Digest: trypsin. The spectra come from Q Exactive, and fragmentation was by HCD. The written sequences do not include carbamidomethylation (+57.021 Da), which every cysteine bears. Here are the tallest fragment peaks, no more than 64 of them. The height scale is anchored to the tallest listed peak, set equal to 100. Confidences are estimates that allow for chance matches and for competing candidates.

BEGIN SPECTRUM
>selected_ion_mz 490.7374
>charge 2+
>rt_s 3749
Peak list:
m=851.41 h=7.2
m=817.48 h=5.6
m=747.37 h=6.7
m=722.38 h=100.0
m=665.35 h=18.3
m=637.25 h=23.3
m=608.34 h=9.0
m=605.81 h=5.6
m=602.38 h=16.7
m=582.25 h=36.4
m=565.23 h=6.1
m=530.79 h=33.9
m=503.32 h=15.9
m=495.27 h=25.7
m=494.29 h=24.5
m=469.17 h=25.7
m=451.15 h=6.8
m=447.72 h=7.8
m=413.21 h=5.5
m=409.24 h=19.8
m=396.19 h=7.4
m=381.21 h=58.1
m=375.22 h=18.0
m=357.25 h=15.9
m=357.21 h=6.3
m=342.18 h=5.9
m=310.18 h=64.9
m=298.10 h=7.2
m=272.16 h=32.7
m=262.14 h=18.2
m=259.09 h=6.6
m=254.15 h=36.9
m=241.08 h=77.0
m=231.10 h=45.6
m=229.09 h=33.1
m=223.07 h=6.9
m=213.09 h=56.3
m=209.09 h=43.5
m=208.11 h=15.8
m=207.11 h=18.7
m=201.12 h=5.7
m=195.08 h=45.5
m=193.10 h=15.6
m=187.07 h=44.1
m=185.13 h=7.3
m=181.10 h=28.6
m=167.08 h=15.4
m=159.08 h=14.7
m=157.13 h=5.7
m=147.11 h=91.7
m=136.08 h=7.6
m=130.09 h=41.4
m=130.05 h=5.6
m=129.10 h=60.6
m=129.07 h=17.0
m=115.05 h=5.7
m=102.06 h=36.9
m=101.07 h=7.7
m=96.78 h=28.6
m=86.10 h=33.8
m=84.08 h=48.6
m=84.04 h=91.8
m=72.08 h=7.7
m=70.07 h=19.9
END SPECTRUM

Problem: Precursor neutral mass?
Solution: 979.460 Da [(m/z − 1.00728) × 2].

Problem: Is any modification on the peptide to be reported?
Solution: No, none to report.

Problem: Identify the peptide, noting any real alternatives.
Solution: EEGGNLAYK, probability 0.99

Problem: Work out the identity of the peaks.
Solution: 84.04 imm(E-H2O), 84.08 imm(K-NH3), 86.10 imm(L/I), 102.06 a1+, 115.05 GG internal, 129.10 y1-H2O+, 130.09 y1-NH3+, 136.08 imm(Y), 147.11 y1+, 157.13 LA-CO internal, 159.08 EG-CO internal, 185.13 LA internal, 187.07 EG internal, 229.09 GGN internal, 231.10 a2+, 241.08 b2-H2O+, 259.09 b2+, 298.10 b3-H2O+, 310.18 y2+, 342.18 GGNL internal, 381.21 y3+, 469.17 b5-H2O+, 494.29 y4+, 582.25 b6-H2O+, 608.34 y5+, 665.35 y6+, 722.38 y7+, 851.41 y8+